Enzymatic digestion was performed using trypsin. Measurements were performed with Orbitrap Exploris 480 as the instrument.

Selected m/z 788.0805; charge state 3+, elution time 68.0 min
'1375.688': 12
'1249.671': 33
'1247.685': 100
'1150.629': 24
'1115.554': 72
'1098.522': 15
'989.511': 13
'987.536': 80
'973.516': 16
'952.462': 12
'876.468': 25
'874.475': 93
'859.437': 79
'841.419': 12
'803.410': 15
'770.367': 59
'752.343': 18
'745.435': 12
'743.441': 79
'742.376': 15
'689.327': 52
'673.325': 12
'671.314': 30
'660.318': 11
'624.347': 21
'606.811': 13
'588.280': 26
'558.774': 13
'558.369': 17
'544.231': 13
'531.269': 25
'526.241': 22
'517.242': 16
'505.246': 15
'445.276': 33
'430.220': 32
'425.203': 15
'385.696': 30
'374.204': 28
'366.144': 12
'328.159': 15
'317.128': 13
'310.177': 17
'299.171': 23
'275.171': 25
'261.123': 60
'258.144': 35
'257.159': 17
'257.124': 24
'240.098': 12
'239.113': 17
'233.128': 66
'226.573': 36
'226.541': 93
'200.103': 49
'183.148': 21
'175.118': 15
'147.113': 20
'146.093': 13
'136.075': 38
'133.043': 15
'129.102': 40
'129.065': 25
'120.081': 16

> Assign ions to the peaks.
ion	m/z
y1 +K	147.113
y2 +Q	275.171
y4 +AV	445.276
y5 +L	558.369
y7 +GQ	743.441
y8 +M	874.475
y10 +YL	1150.629
y11 +P	1247.685
y11(2+)	624.347
b5	517.242
b6 +A	588.280
b7 +T	689.327
b9 +VA	859.437
b9(2+)	430.220
b11 +QQ	1115.554
b12(2+) +P	606.811
b13 +Y	1375.688
y1-18	129.102
y2-18	257.159
y2-17	258.144
b7-18	671.314
b8-18(2+)	385.696
b9-18	841.419
b11-17	1098.522
int(AQ)	200.103
int(PY-28)	233.128
int(QQ)	257.124
int(PY)	261.123
int(VAQ)	299.171
int(MGQ)	317.128
int(AQQ)	328.159
int(PYLM)	505.246
imm Y	136.075

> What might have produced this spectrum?
#1 KGEMAATVAQQPYLMGQLAVQK: almost certain

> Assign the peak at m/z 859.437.
The ion observed at m/z 859.437 is b9. It represents the first 9 residues (KGEMAATVA), charge 1+.